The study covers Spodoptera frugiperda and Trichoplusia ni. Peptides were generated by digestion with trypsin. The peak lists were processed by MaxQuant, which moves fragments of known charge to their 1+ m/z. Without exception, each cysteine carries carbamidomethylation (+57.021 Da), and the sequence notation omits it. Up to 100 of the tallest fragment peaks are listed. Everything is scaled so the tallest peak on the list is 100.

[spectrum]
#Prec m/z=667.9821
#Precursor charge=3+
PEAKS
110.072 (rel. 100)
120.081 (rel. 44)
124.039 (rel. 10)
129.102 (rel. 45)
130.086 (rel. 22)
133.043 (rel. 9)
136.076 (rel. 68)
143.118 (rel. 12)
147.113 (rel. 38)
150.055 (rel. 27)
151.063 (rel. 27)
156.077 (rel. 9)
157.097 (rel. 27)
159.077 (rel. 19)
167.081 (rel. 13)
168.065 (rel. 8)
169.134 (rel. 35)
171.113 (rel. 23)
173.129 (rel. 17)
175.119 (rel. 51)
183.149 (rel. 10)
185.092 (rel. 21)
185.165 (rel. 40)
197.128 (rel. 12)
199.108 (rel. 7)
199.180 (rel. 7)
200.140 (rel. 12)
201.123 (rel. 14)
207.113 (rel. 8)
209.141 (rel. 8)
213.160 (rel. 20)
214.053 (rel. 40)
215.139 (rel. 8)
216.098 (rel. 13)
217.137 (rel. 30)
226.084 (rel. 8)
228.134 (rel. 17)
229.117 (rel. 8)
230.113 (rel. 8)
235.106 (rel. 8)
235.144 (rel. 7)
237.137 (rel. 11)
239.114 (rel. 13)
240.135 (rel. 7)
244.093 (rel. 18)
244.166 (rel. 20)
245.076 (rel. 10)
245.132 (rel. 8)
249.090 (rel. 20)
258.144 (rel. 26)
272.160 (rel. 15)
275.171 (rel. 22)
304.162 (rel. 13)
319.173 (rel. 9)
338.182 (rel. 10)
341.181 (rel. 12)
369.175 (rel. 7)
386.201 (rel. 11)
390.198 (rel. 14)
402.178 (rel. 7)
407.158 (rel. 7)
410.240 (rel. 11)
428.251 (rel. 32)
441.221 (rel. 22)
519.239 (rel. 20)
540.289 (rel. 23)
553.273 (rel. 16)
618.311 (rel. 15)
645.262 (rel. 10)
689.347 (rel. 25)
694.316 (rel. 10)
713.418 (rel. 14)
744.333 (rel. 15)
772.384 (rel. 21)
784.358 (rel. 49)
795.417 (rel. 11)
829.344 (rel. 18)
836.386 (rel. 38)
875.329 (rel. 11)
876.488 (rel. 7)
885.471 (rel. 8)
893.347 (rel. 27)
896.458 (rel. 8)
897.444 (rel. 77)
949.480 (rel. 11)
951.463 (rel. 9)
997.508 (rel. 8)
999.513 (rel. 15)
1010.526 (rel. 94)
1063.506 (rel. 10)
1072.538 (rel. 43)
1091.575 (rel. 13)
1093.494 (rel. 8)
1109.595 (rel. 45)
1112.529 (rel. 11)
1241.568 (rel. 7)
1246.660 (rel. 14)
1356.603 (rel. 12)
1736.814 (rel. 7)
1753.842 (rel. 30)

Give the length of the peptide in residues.
16 residues.

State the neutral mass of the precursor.
2000.924 Da, which is the difference m/z − 1.00728 multiplied by 3.

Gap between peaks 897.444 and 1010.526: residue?
Measured gap 113.082 versus residue mass 113.084: a match to leucine or isoleucine (L/I).

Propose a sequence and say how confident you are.
1) TM(+15.99)NEYTHVILDEVHER 99%

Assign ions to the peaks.
110.072: Imm-H, 136.076: Imm-Y, 175.119: y1, 185.092: b2-CH4SO, 249.090: b2, 304.162: y2, 338.182: internal THV, 402.178: internal YTH, 407.158: internal NEY, 441.221: y3, 540.289: y4, 784.358: y6, 829.344: b7-CH4SO, 875.329: b7-H2O, 893.347: b7, 897.444: y7, 1010.526: y8, 1091.575: y9-H2O, 1109.595: y9, 1246.660: y10, 1736.814: y14-NH3, 1753.842: y14

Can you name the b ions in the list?
b2 and b7.

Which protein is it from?
Probable ATP-dependent RNA helicase spindle-E (LOC118275626, A0A9R0DEC3, Spodoptera frugiperda), residues 239 to 254 (shared; other genes: 1).

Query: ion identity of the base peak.
For m/z 110.072, the assignment is Imm-H: the immonium ion of histidine.

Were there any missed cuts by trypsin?
No missed sites.